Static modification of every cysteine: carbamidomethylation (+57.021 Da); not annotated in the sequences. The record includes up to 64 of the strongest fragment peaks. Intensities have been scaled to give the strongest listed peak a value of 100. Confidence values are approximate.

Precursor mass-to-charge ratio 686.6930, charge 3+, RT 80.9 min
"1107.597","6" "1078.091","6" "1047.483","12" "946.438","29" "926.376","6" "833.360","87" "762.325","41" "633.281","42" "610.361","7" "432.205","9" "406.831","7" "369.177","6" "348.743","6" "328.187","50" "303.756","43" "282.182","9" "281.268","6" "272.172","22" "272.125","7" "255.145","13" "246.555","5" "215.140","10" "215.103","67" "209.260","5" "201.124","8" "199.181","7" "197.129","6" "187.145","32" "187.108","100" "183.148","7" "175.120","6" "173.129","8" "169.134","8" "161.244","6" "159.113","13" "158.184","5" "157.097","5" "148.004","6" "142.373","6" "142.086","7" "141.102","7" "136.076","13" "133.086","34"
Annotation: y1+ +R = 175.120; y2+ +P = 272.172; y3+ +C = 432.205; y5+ +SN = 633.281; y6+ +E = 762.325; y7+ +A = 833.360; y8+ +I = 946.438; y9+ +T = 1047.483; b2+ +DV = 215.103; b3+ +L = 328.187; y2-NH3+ = 255.145; a2+ = 187.108; internal VG = 157.097; internal LS-CO = 173.129; internal LT-CO = 187.145; internal LT-H2O = 197.129; internal LS = 201.124; internal LT = 215.140; internal VGD = 272.125
Best match: DVLLSVVGDLTIAESNCPR - confident, 99%
PTMs: only the fixed ones
Molecular formula: C87H148N24O31S
Theoretical neutral mass: 2057.0463 Da
Precursor error: +5.3 ppm
Backbone bonds with an ion: 10 of 18
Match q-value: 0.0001
From protein: Collagen alpha-3(VI) chain (COL6A3, A0A5F5PTP6)
Position in protein: 2529-2547
Species: Equus caballus

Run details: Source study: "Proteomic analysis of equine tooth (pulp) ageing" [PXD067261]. The specimen is from Equus caballus. Sample conditions: material: dental pulp of cheek tooth; extract: guanidine hydrochloride extract. Peptides were produced with trypsin as the protease. Data were collected on Q Exactive HF.